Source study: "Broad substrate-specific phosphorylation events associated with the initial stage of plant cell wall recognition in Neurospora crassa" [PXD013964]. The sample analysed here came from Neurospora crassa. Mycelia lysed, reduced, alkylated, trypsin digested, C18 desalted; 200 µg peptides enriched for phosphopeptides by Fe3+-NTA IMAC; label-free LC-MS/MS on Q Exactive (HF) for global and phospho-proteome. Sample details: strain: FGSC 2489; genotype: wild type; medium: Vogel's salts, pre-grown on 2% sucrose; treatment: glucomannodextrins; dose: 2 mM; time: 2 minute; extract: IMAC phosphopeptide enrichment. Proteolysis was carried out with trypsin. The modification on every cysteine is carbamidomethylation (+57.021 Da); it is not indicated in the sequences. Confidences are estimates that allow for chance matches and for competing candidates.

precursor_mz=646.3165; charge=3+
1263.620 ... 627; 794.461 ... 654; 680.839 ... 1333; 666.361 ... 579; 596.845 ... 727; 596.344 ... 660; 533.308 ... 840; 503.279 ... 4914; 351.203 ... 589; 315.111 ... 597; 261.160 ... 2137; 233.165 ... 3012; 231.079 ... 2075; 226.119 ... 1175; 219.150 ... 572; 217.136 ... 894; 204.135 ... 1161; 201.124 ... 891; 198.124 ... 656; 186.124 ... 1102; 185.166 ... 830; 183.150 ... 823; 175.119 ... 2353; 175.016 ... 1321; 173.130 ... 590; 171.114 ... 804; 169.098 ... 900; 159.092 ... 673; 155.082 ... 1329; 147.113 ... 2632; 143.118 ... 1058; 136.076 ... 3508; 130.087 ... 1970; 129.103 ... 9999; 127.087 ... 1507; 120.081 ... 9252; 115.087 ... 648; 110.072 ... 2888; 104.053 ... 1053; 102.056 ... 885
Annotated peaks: y1 +K (147.11), y5 (533.31), y12 (1263.62), y13^2 +P (680.84), b2 +IF (261.16), y1-H2O (129.10), y1-NH3 (130.09), a2 (233.17), int(CGP) (315.11), immonium M (104.05), immonium F (120.08)
Best match: IFVCGPPGMMNSISGNKK
How sure: probable, 90%
Runners-up: none
Theoretical neutral mass: 1935.9369 Da
Intensity explained: 48%
Bond coverage: 5 of 17
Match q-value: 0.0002
Protein match: NADH-cytochrome b5 reductase 2 (mcr-1, Q7SFY2)
Residues whose order the peaks leave open: I1-F2, V3-G5, P7-I13, S14-K17